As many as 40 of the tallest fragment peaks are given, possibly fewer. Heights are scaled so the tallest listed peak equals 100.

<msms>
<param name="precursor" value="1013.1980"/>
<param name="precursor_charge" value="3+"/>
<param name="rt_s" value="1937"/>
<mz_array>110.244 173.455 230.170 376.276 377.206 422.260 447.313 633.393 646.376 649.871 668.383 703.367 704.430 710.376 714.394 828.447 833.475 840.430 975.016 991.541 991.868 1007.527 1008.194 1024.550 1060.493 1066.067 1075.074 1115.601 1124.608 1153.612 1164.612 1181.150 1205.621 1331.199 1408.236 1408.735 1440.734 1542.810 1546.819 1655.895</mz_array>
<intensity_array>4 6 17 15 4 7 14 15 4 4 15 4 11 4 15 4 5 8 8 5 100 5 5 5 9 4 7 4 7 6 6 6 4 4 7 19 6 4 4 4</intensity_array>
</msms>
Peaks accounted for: 991.868 [precursor-CH4SO+++] | 230.170 [cleaved tag] | 376.276 [y1] | 668.383 [y3] | 714.394 [y8++] | 840.430 [y5] | 1164.612 [y16++] | 1007.527 [precursor-NH3+++] | 649.871 [y7++] | 1542.810 [y9] | 377.206 [b1] | 710.376 [b4] | 646.376 [b4-CH4SO] | 828.447 [y10++] | 1655.895 [y10] | 1546.819 [b12-CH4SO] | 1331.199 [y19++] | 1205.621 [b9-CH4SO]
Call: [+229.1629]-M[+15.9949]YGISLC[+57.0215]QAILDETK[+229.1629]GDYEK[+229.1629]
Confidence: 90%
Modified residues: a TMT 6/10/11-plex tag on the N-terminus, oxidation on M1, carbamidomethylation on C7, a TMT 6/10/11-plex tag on K15 and a TMT 6/10/11-plex tag on K20; Precursor mass error: -1.1 ppm; Bonds covered: 9 of 19; Observed mass: 3036.572 Da; Stretches of unproven order: Y2-I4, S5-I10, T14-K15, G16-D17, Y18-E19

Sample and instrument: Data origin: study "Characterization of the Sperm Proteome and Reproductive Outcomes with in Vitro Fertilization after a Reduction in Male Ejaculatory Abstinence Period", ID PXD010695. Sample origin: Homo sapiens. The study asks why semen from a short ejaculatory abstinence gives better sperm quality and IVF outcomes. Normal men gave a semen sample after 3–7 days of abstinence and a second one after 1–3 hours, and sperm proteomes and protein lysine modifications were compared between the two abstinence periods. Conditions of this sample: material: sperm from semen; clinical group: normal. The proteins underwent trypsin digestion. MS instrument: Orbitrap Fusion | fragmentation: HCD.